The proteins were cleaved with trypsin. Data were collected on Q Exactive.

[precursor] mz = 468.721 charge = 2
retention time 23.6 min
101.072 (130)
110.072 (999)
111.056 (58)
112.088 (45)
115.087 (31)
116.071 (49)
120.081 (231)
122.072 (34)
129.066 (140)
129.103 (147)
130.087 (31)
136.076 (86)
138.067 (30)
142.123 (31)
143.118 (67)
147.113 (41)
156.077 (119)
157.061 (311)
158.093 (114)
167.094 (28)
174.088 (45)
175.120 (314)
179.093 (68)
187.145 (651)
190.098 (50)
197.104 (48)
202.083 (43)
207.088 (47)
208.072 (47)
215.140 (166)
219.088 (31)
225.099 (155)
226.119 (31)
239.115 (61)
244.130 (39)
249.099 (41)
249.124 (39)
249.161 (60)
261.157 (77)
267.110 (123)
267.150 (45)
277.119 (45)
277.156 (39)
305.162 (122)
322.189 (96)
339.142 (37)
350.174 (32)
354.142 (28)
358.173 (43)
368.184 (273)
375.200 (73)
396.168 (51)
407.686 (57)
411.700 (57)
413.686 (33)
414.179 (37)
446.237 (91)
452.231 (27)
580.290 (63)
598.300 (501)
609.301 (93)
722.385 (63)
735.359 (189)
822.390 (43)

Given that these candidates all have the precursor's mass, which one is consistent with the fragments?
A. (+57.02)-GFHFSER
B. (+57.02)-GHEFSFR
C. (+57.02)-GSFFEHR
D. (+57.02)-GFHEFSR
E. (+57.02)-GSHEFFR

(+57.02)-GSHEFFR (E). A count of matched b and y ions gives 3 for A, 4 for B, 6 for C, 3 for D and 9 for E.

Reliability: 90%
Peak annotations: [(110.072, "Imm-H"), (598.300, "y4"), (175.120, "y1"), (368.184, "y5^2+"), (120.081, "Imm-F"), (735.359, "y5"), (225.099, "internal SH"), (267.110, "internal HE"), (305.162, "y2-NH3"), (158.093, "y1-NH3"), (322.189, "y2"), (580.290, "y4-H2O"), (239.115, "internal HE-CO"), (411.700, "y6^2+"), (396.168, "internal HEF-H2O"), (197.104, "internal SH-CO"), (207.088, "internal SH-H2O"), (174.088, "a2"), (112.088, "Imm-R-NH3"), (277.119, "internal EF"), (202.083, "b2"), (822.390, "y6"), (249.099, "internal HE-H2O"), (249.124, "internal EF-CO"), (414.179, "internal HEF"), (339.142, "b3"), (354.142, "internal SHE"), (452.231, "y3-NH3")]